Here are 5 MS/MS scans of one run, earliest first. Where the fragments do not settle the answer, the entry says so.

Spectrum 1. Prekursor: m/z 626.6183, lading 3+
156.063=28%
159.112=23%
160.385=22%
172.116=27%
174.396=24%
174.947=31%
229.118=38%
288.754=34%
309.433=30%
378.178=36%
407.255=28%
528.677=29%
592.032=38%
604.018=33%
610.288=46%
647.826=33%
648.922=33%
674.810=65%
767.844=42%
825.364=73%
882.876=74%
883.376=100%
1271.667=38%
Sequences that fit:
* LDDWELRDDVQN[Deamidated]AC[Carbamidomethyl]K (confidence 0.80)
* LDDWELRDDVQ[Deamidated]NAC[Carbamidomethyl]K (confidence 0.10)
Localization is not certain.
Fragment annotation (best match): 378.178 [y3 +AC[Carbamidomethyl]K] | 610.288 [y10++] | 674.810 [y11++ +E] | 767.844 [y12++ +W] | 825.364 [y13++ +D] | 882.876 [y14++ +D] | 229.118 [b2 +LD] | 883.376 [y14++ isotope]

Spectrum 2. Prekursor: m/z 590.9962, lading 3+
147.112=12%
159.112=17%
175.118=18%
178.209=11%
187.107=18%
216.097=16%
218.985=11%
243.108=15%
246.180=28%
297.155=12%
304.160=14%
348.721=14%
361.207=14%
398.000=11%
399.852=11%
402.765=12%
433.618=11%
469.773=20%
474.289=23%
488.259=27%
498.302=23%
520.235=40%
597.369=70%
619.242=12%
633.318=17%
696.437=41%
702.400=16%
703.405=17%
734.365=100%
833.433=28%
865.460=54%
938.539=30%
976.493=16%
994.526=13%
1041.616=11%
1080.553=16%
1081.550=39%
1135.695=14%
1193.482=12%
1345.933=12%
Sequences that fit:
* R[Methyl]LDVVVNQVTISEER (confidence 0.45)
* RLD[Methyl]VVVNQVTISEER (confidence 0.40)
Localization is not certain.
Fragment annotation (best match): 175.118 [y1 +R] | 304.160 [y2 +E] | 520.235 [y4 +SE] | 633.318 [y5 +I] | 734.365 [y6 +T] | 833.433 [y7 +V] | 498.302 [b4] | 597.369 [b5 +V] | 696.437 [b6 +V] | 348.721 [b6++] | 938.539 [b8 +NQ] | 469.773 [b8++] | 243.108 [int NQ]

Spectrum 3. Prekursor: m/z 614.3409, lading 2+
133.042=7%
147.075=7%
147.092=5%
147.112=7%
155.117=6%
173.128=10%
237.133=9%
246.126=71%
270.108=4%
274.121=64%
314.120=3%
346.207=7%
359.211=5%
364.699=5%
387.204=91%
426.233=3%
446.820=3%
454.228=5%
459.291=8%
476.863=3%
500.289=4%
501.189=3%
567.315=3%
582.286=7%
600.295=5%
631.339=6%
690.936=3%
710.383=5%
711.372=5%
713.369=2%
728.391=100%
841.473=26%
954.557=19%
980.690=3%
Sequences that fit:
* C[Carbamidomethyl]LLLPGDLAQK (confidence 0.99)
Formula: C54H94N14O16S; Backbone bonds with an ion: 7 of 10; Cleavage: one end was not made by the enzyme
Fragment annotation: 147.112 [y1 +K] | 346.207 [y3 +AQ] | 459.291 [y4 +L] | 631.339 [y6 +GD] | 728.391 [y7 +P] | 364.699 [y7++] | 841.473 [y8 +L] | 954.557 [y9 +L] | 274.121 [b2 +C[Carbamidomethyl]L] | 387.204 [b3 +L] | 500.289 [b4 +L] | 710.383 [y7-H2O] | 133.042 [a1] | 246.126 [a2] | 359.211 [a3] | 270.108 [int PGD] | 454.228 [int PGDLA] | 582.286 [int PGDLAQ]

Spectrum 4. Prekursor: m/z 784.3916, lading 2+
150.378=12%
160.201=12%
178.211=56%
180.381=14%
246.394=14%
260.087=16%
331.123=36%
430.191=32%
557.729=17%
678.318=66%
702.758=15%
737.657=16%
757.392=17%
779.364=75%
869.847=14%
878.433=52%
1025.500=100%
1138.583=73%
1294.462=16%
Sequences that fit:
* [Carbamidomethyl]-SDAVLFVTPEYNR (confidence 0.65)
Fragment annotation: 678.318 [y5] | 779.364 [y6 +T] | 878.433 [y7 +V] | 1025.500 [y8 +F] | 1138.583 [y9 +L] | 260.087 [b2 +[Carbamidomethyl]-SD] | 331.123 [b3 +A] | 430.191 [b4 +V]

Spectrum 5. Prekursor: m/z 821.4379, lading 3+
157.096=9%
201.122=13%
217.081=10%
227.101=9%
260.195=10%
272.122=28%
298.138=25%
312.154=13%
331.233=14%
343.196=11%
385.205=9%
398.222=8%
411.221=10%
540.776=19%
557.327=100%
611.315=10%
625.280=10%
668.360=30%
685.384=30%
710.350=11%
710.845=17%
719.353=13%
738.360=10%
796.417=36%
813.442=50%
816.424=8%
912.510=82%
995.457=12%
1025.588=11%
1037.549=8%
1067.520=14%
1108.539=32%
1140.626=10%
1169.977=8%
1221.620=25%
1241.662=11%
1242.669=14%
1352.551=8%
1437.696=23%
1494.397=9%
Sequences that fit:
* GVDVLEMHNLLTDIVQN[Ammonia-loss]KEALK (confidence 0.30)
Fragment annotation: 260.195 [y2 +LK] | 331.233 [y3 +A] | 685.384 [y6 +N[Ammonia-loss]KE] | 343.196 [y6++] | 813.442 [y7 +Q] | 912.510 [y8 +V] | 1025.588 [y9 +I] | 1140.626 [y10 +D] | 1241.662 [y11 +T] | 157.096 [b2 +GV] | 272.122 [b3 +D] | 995.457 [b9] | 1108.539 [b10 +L] | 1221.620 [b11 +L] | 611.315 [b11++] | 1437.696 [b13 +TD] | 719.353 [b13++] | 668.360 [y6-NH3] | 796.417 [y7-NH3] | 398.222 [y7-H2O++] | 1037.549 [y18-H2O++] | 710.350 [b13-H2O++] | 710.845 [b13-NH3++] | 816.424 [b15-H2O++] | 217.081 [int TD] | 1242.669 [y11 isotope]

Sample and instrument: Protein cleavage by trypsin. Fragmentation by HCD; spectra measured on Orbitrap Fusion Lumos.